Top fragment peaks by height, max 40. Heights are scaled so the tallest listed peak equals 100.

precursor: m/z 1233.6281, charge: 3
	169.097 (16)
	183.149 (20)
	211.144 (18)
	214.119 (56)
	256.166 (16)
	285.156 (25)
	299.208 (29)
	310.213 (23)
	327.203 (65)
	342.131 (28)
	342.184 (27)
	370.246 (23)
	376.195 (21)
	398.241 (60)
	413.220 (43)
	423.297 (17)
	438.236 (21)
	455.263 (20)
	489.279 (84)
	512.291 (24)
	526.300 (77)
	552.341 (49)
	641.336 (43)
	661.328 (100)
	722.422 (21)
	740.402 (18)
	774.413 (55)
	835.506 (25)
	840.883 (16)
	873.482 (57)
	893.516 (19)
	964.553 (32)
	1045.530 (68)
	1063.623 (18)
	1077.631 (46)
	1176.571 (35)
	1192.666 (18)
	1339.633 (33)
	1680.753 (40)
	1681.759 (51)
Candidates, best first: {"AAALAQPVILEPIMAVEVTTPEDYMGDVIGDLNSR": "fairly high, 90%"}
PTMs: none
Calculated monoisotopic mass: 3697.8583 Da
Share of listed intensity explained: 87%
Backbone bonds with an ion: 16 of 34
Fragment matches: 376.20: y3, 489.28: y4, 661.33: y6, 774.41: y7, 873.48: y8, 1045.53: y10, 1176.57: y11, 1339.63: y12, 1680.75: y15, 840.88: y15++, 214.12: b3, 327.20: b4, 398.24: b5, 526.30: b6, 722.42: b8, 835.51: b9, 1077.63: b11, 299.21: a4, 370.25: a5, 183.15: PI-CO internal, 211.14: PI internal, 256.17: AAL internal, 310.21: PVI internal, 342.13: PED internal, 342.18: PIM internal, 413.22: PIMA internal, 423.30: PVIL internal, 512.29: PIMAV internal, 552.34: PVILE internal, 641.34: PIMAVE internal, 1681.76: y15 isotope

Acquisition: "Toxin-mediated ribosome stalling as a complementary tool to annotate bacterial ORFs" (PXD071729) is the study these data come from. Source organism: Mycobacterium tuberculosis H37Rv. Digestion was done with trypsin. Note that the instrument was Orbitrap Eclipse.